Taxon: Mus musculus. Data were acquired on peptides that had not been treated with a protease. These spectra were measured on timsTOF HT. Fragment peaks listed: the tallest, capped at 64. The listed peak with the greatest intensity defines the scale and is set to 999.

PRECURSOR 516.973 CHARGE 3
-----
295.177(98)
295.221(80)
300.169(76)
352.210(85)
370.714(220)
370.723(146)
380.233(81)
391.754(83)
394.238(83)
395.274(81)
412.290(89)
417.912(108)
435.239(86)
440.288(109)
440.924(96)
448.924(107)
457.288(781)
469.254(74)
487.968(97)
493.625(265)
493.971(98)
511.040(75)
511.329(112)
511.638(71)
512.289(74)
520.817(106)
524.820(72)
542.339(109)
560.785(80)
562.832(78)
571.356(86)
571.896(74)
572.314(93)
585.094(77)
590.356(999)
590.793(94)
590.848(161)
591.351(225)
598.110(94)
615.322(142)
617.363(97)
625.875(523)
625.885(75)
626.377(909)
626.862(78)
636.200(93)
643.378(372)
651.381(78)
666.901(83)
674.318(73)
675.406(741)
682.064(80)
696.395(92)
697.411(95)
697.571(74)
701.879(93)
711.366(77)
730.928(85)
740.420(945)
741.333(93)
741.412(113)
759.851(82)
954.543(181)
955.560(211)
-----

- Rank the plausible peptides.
  1. AQVAPKTLPWGPKR (prob. 99%)

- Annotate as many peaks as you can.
  - y10++, 590.356
- y6, 740.420
- y4, 457.288
- y12++, 675.406
- y11++, 625.875
- y5, 643.378
- y6++, 370.714
- y8, 954.543
- int PKTL, 440.288
- y11-NH3++, 617.363
- b7, 696.395
- y13-NH3++, 730.928
- y12-NH3++, 666.901
- int WGPK, 469.254

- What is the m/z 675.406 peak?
  For m/z 675.406, the assignment is y12++: the last 12 residues (VAPKTLPWGPKR), charge 2+.

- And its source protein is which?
  Vigilin (Hdlbp, Q8VDJ3), residues 1255 to 1268.

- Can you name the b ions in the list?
  b7.

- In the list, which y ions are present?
  y4, y5, y6, y8, y10, y11 and y12.